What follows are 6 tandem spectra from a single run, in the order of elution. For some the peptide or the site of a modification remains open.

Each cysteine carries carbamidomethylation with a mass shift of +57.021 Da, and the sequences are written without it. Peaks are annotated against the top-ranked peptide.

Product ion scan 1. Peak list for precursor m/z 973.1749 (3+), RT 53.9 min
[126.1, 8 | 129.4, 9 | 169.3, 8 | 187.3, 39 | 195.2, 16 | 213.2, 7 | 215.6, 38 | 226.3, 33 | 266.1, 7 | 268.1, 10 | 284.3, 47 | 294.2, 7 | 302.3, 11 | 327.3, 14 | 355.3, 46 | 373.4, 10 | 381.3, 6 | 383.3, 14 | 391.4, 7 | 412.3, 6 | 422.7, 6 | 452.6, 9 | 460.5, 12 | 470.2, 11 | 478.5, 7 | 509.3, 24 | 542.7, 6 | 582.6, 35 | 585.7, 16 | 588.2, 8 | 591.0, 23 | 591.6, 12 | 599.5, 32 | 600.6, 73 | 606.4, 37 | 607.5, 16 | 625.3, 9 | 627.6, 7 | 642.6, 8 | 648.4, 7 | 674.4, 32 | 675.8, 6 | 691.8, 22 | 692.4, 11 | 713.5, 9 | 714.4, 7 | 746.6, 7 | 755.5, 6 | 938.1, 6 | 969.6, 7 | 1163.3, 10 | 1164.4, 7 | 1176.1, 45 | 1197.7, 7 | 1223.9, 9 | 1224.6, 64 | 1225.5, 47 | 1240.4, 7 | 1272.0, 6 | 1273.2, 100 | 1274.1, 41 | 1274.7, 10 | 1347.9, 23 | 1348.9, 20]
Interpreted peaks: y5 = 600.6, y6 = 713.5, y12 = 1347.9, y22^2+ = 1176.1, y23^2+ = 1224.6, y24^2+ = 1273.2, b3 = 302.3, b4 = 373.4, b4-H2O = 355.3, a2 = 187.3, b3-H2O or b6^2+ = 284.3, y8^2+ or b5 = 470.2, y5-H2O or y10^2+ = 582.6, y12 isotope = 1348.9
What it could be:
- DVSAPPPVSKPPAPTQ[Deamidated]PSPQPQIPCPAR - 45%
- DVSAPPPVSKPPAPTQPSPQPQIPCPAR via the M+1 peak - 20%
- DVSAPPPVSKPPAPTQPSPQ[Deamidated]PQIPCPAR - 10%
- DVSAPPPVSKPPAPTQPSPQPQ[Deamidated]IPCPAR - 5%
Measured neutral mass: 2916.503 Da

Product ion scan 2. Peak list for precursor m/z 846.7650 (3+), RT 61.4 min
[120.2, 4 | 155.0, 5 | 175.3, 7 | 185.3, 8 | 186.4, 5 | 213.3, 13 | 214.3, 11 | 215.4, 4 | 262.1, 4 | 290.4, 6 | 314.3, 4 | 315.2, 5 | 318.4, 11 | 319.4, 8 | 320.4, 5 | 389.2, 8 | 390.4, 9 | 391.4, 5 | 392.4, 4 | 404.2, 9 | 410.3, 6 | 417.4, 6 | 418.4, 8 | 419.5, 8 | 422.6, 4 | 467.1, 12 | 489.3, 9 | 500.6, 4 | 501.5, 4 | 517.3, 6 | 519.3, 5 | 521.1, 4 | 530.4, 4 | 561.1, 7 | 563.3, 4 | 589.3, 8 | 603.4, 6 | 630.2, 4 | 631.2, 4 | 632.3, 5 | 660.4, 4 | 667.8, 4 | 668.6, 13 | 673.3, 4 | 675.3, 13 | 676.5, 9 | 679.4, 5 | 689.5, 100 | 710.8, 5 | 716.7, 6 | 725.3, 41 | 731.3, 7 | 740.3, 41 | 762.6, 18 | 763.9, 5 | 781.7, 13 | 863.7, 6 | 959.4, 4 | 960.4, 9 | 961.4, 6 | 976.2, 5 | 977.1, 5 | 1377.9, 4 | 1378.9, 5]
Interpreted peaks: y1 = 175.3, y2 = 262.1, y4 = 489.3, y6 = 675.3, y7 = 762.6, y8 = 863.7, b5 = 563.3, b8^2+ = 467.1, b10^2+ = 603.4, b12^2+ = 725.3, b13^2+ = 781.7, b17^2+ = 960.4
What it could be:
- IPQSHIQQICENILTSGENLSR via the M+1 peak - 70%
- IPQSHIQQ[Deamidated]ICENILTSGENLSR - 5%
- IPQSHIQ[Deamidated]QICENILTSGENLSR - 5%
Protein: Glutathione S-transferase LANCL1 (Lancl1, O89112) | Residues: 174-195 | Measured neutral mass: 2537.273 Da (M+1 peak)

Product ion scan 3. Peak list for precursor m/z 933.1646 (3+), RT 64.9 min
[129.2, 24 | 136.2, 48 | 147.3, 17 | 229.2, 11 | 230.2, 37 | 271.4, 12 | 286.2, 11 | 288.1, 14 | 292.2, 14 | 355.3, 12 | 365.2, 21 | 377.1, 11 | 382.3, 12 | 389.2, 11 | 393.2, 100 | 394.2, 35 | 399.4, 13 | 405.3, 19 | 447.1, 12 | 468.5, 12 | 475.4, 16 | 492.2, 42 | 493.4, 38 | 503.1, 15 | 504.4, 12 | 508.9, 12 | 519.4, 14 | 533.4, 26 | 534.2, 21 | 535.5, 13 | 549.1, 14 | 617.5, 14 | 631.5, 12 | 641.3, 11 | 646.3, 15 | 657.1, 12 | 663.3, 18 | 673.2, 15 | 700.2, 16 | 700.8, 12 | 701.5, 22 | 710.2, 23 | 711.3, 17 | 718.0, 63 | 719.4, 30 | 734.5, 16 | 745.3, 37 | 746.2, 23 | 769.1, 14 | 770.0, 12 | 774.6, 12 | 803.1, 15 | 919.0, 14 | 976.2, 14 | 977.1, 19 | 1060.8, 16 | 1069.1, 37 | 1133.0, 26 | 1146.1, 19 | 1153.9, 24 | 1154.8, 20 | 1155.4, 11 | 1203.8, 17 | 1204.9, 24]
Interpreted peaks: y1 = 147.3, y4 = 389.2, y5 = 503.1, y6 = 631.5, y13^2+ = 710.2, y18^2+ = 976.2, y21^2+ = 1153.9, b2 = 230.2, b3 = 393.2, b4 = 492.2, b5 = 663.3, b6 = 734.5, y1-H2O = 129.2, b5-NH3 = 646.3, a3 = 365.2, immonium Y = 136.2, b3 isotope = 394.2
What it could be:
- NDYVK[Carbamyl]ALPGHLKPFETLLSQNQGGK - 90%
Theoretical neutral mass: 2796.4559 Da | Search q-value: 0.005 | Measured neutral mass: 2796.472 Da

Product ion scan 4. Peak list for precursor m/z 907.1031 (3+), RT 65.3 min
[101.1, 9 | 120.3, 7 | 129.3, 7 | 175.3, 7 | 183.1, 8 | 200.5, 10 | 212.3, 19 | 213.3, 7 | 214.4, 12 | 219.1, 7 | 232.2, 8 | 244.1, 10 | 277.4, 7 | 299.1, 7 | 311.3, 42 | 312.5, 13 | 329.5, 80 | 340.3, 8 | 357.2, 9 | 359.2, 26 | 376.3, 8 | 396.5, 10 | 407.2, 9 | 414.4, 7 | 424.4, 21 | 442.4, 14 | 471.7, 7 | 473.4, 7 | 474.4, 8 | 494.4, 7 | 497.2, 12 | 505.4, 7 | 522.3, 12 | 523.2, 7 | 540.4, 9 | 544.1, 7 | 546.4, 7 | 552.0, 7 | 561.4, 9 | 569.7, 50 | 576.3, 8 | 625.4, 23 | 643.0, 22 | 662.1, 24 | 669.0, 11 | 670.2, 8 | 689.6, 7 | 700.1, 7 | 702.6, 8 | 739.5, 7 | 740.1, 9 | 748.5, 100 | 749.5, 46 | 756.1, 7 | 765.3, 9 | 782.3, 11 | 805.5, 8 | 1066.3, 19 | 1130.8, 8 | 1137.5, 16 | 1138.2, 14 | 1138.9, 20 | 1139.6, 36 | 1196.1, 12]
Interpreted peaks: y1 = 175.3, y2 = 232.2, y5 = 497.2, y6 = 625.4, y11 = 1137.5, y11^2+ = 569.7, y12^2+ = 643.0, y14^2+ = 748.5, y15^2+ = 805.5, y19^2+ = 1066.3, y20^2+ = 1139.6, y21^2+ = 1196.1, b3 = 329.5, b4 = 442.4, y14-H2O^2+ = 740.1, y20-H2O^2+ = 1130.8, b2-H2O = 183.1, b3-H2O = 311.3, b4-H2O = 424.4, a4 = 414.4, a5 = 561.4, immonium F = 120.3
What it could be:
- EAQIFDYNEIPN[Deamidated]FPQSTVQGHAGR - 35%
- EAQIFDYNEIPNFPQSTVQGHAGR via the M+1 peak - 35%
- EAQIFDYNEIPNFPQ[Deamidated]STVQGHAGR - 15%
- EAQIFDYN[Deamidated]EIPNFPQSTVQGHAGR - 10%
Measured neutral mass: 2718.287 Da

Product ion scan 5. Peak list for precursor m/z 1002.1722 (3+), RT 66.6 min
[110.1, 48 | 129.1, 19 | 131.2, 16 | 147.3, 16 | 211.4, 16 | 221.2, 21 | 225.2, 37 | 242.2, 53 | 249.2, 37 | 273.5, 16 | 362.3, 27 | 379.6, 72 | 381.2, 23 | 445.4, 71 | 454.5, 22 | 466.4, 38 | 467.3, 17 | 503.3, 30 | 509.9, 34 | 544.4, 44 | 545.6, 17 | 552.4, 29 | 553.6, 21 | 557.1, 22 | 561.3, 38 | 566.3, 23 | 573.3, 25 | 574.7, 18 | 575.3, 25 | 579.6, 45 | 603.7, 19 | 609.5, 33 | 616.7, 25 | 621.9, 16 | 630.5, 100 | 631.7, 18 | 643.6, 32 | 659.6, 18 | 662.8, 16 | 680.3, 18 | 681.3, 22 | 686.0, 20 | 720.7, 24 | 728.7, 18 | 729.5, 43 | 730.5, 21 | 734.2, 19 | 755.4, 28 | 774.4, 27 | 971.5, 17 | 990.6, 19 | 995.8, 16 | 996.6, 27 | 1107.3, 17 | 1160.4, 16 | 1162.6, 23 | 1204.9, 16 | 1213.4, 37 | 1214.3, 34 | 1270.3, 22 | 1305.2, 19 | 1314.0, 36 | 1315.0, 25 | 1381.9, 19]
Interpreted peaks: y1 = 147.3, y4 = 445.4, y5 = 544.4, y6 = 643.6, y21^2+ = 1162.6, y22^2+ = 1213.4, y25^2+ = 1381.9, b2 = 242.2, b4 = 466.4, b5 = 579.6, b6 = 680.3, b11^2+ = 630.5, b13^2+ = 729.5, y1-H2O = 129.1, b2-NH3 = 225.2, b3-NH3 = 362.3, b5-H2O = 561.3, b13-H2O^2+ = 720.7, y7 or y14^2+ = 774.4, immonium H = 110.1, y5 isotope = 545.6
What it could be:
- IQHSITAQDHQPTPDSCIISMVVGQLK via the M+1 peak - 85%
Theoretical neutral mass: 3002.4954 Da | Measured neutral mass: 3003.495 Da (M+1 peak)

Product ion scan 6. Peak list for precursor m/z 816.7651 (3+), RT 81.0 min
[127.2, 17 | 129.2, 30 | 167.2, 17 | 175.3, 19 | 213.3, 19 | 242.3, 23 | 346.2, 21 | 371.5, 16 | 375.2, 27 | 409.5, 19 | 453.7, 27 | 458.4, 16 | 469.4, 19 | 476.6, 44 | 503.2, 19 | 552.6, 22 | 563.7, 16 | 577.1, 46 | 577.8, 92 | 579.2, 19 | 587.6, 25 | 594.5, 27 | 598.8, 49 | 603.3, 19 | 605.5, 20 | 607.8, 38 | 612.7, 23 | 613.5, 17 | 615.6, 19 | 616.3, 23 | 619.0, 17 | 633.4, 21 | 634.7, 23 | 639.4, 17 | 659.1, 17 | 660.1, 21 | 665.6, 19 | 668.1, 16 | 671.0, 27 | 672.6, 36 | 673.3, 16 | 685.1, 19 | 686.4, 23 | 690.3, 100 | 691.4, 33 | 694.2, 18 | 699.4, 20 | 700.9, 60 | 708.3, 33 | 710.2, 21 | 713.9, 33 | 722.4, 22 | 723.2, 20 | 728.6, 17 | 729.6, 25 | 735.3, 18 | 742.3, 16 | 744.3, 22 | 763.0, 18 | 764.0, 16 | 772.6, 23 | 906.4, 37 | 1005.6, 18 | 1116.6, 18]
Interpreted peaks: no ion series assigned
What it could be: no reliable match
Measured neutral mass: 2447.273 Da

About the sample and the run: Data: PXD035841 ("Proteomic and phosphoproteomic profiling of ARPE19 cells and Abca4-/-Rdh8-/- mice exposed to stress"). Organisms in this study: Homo sapiens and Mus musculus. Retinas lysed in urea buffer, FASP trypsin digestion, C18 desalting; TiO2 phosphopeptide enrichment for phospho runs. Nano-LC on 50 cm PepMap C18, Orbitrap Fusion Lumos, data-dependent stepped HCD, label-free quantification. Recorded for this sample: genotype: Abca4-/-Rdh8-/- double knockout; material: retina. The sample was digested using trypsin. Acquired on Orbitrap Fusion Lumos with HCD. Fragment tolerance: 0.5 m/z.